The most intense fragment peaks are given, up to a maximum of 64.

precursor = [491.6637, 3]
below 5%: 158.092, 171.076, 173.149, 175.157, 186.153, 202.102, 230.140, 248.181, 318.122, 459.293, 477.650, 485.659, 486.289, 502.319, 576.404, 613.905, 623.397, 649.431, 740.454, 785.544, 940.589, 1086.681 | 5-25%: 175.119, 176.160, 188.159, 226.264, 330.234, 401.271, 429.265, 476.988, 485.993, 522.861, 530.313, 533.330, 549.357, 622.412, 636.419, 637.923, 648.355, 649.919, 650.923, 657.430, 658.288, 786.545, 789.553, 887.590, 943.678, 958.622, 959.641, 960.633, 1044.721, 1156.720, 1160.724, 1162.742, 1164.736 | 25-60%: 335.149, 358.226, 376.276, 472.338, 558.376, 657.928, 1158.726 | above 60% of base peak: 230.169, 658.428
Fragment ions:
376.276  y1 +K[+229.1629]
943.678  y4 +PLK[+229.1629]
472.338  y4²⁺
1044.721  y5 +T
522.861  y5²⁺
558.376  y6²⁺ +A
358.226  b1 +[+229.1629]-Q
429.265  b2 +A
530.313  b3 +T
740.454  b5 +PL
549.357  b6²⁺ +K[+229.1629]
330.234  a1
401.271  a2
502.319  a3
485.659  p-H2O³⁺
485.993  p-NH3³⁺
230.169  tag ion
Sequences that fit:
#1 [+229.1629]-QATPLK[+229.1629]K[+229.1629] (prob. 0.99)
PTMs: a TMT 6/10/11-plex tag on the N-terminus, a TMT 6/10/11-plex tag on K6 and a TMT 6/10/11-plex tag on K7
Formula: C59[13C]12H124N13[15N]3O16
Explained intensity: 39%
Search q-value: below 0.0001
Protein: DDB1- and CUL4-associated factor 13 (DCAF13, Q9NV06)
Species: Homo sapiens
Neutral mass: 1471.969 Da
Order not fixed by the main ion series: P4-L5

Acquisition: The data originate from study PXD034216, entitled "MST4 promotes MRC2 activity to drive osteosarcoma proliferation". Material from Homo sapiens was analysed. Experimental condition: strain: SaOS-2; material: osteosarcoma cells; tmt mix: MST4 overexpression and empty vector control, three replicates each. Protease used: trypsin. The spectra come from Orbitrap Fusion, and fragmentation was by HCD.